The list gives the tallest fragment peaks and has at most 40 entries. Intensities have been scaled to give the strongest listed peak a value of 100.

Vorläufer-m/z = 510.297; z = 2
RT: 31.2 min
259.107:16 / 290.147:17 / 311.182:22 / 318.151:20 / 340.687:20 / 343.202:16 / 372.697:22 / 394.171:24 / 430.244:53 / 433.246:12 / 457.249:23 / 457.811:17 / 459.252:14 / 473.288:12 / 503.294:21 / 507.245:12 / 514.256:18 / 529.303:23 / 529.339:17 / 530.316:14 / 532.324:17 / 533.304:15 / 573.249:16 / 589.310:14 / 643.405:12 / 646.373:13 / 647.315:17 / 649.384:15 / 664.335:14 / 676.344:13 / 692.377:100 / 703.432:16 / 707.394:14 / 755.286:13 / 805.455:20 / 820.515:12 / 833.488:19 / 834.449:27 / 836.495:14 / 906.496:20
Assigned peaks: 430.244 = y4; 529.303 = y5 +V; 692.377 = y6 +Y; 805.455 = y7 +L; 906.496 = y8 +T
Candidate sequences:
1. LTLYVAPSR (prob. 99%)
Molecular formula: C47H78N12O13; Bond coverage: 5 of 8; Measured neutral mass: 1018.579 Da

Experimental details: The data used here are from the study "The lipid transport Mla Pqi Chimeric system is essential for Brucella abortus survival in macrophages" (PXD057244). Sample species: Brucella abortus. Experimental condition: material: cell lysate; extract: Strep-tag affinity pull-down of MpcA (MagStrep XT beads). Digested with trypsin. Acquisition was done on timsTOF Pro.